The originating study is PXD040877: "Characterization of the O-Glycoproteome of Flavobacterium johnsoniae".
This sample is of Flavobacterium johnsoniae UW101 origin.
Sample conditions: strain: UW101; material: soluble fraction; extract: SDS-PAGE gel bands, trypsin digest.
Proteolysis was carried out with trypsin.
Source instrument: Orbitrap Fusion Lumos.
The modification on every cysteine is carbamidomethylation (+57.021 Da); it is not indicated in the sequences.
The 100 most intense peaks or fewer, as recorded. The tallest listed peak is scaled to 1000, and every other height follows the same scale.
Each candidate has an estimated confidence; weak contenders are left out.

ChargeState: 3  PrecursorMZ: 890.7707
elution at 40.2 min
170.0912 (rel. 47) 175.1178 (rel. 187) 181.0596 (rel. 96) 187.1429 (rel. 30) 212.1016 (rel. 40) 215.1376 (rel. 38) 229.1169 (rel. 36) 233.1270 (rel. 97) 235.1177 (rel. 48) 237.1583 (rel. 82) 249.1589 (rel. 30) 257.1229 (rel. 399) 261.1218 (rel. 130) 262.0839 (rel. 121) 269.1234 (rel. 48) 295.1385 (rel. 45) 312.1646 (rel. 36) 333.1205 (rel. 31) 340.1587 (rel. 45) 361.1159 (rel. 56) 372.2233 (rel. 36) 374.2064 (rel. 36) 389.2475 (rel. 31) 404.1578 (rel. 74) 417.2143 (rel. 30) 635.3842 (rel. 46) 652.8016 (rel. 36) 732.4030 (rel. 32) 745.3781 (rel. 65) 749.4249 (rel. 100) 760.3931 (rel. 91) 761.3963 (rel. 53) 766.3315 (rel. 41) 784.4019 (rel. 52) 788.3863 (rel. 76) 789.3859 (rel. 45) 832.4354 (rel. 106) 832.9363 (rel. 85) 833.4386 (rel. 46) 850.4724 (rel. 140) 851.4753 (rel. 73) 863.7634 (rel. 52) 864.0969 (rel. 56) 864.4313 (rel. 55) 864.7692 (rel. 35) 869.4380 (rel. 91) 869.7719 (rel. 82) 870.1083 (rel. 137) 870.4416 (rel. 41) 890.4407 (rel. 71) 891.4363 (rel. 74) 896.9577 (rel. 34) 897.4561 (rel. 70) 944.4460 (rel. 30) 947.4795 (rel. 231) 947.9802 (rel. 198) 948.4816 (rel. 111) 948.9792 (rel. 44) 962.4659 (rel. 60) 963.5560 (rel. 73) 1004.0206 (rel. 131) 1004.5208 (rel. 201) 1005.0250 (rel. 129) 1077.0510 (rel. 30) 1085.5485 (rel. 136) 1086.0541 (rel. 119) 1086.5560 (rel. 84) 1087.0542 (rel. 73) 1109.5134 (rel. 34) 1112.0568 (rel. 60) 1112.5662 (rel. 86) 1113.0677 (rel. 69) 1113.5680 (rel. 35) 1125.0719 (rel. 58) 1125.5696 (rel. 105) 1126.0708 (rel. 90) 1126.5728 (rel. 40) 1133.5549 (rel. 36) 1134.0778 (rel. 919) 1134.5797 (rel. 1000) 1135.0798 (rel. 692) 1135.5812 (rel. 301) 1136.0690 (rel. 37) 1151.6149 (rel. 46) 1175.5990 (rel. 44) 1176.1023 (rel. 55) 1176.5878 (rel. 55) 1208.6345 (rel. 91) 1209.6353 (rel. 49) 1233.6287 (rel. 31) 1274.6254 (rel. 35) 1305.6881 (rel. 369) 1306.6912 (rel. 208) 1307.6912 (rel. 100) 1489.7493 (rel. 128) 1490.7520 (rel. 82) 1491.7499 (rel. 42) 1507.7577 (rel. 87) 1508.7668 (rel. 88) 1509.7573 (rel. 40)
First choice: AANM[+15.9949]PYITERW[+15.9949]PGGMLTNFVTIR [good, 85%] or AANM[+15.9949]PYITERWPGGM[+15.9949]LTNFVTIR [speculative, 10%]
Too few site-determining ions to place the modification firmly.
Modifications: oxidation on M4 and oxidation on W11 | Chemical formula: C119H184N32O34S2 | Bonds covered: 17 of 22 | Protein match: Small ribosomal subunit protein uS2 (rpsB, A5FJG9) | Location: 87-109 | Measured neutral mass: 2669.290 Da | Order taken from the database: A1-N3, G14-M15, F19-V20, T21-I22
Labelled peaks (best match): 175.1178 = y1+ | 187.1429 = internal IT-CO | 212.1016 = internal PGG | 215.1376 = internal IT | 233.1270 = internal PY-CO | 257.1229 = b3+ | 261.1218 = internal PY | 262.0839 = internal NM[+15.9949] | 333.1205 = internal ANM[+15.9949] | 340.1587 = b4-CH4SO+ | 372.2233 = y3-NH3+ | 374.2064 = internal PYI | 389.2475 = y3+ | 404.1578 = b4+ | 635.3842 = y5+ | 732.4030 = y6-NH3+ | 745.3781 = y13-H2O++ | 749.4249 = y6+ | 760.3931 = internal PYITER | 761.3963 = internal PYITER M+1 | 832.4354 = y14++ | 832.9363 = y14++ M+1 | 833.4386 = y14++ M+2 | 850.4724 = y7+ | 851.4753 = y7+ M+1 | 869.4380 = precursor-CH4SO+++ | 869.7719 = precursor-CH4SO+++ M+1 | 870.1083 = precursor-CH4SO+++ M+2 | 870.4416 = precursor-CH4SO+++ M+3 | 896.9577 = y15++ | 897.4561 = y15++ M+1 | 947.4795 = y16++ | 947.9802 = y16++ M+1 | 948.4816 = y16++ M+2 | 948.9792 = y16++ M+3 | 963.5560 = y8+ | 1004.0206 = y17++ | 1004.5208 = y17++ M+1 | 1005.0250 = y17++ M+2 | 1085.5485 = y18++ | 1086.0541 = y18++ M+1 | 1086.5560 = y18++ M+2 | 1087.0542 = y18++ M+3 | 1125.0719 = y19-H2O++ | 1125.5696 = y19-NH3++ | 1126.0708 = y19-NH3++ M+1 | 1126.5728 = y19-NH3++ M+2 | 1134.0778 = y19++ | 1134.5797 = y19++ M+1 | 1135.0798 = y19++ M+2 | 1135.5812 = y19++ M+3 | 1151.6149 = y10+ | 1208.6345 = y11+ | 1209.6353 = y11+ M+1 | 1305.6881 = y12+ | 1306.6912 = y12+ M+1 | 1307.6912 = y12+ M+2 | 1489.7493 = y13-H2O+ | 1490.7520 = y13-H2O+ M+1 | 1491.7499 = y13-H2O+ M+2 | 1507.7577 = y13+ | 1508.7668 = y13+ M+1 | 1509.7573 = y13+ M+2